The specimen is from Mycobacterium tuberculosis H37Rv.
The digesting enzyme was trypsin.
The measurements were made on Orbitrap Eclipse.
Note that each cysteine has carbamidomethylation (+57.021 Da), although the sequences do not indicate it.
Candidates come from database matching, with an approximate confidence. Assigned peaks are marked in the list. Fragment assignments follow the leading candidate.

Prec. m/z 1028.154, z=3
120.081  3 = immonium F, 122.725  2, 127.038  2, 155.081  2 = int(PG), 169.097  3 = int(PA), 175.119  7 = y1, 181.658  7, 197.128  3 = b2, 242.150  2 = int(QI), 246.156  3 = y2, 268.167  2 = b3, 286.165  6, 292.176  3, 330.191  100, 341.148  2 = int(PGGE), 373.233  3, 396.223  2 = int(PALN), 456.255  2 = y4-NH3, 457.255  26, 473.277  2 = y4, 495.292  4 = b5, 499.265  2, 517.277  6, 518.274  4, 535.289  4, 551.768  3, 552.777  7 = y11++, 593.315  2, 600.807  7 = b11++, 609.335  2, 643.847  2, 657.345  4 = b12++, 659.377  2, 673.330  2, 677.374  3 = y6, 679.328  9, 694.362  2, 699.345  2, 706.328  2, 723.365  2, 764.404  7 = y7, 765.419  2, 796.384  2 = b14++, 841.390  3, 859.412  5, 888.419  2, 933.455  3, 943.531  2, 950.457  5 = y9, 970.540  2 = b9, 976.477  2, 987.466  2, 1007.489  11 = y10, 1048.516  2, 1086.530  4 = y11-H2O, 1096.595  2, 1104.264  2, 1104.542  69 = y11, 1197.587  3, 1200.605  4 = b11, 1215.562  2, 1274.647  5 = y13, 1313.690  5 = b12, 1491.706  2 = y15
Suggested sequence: VPALNPHQIDDLMM(ox)GCGLPGGESGFNIAR
Est. probability: 70%
Lower-ranked matches: VPALNPHQIDDLM(ox)MGCGLPGGESGFNIAR (prob. 30%)
The peaks do not settle the modification site.
Species: Mycobacterium tuberculosis
Observed mass: 3081.440 Da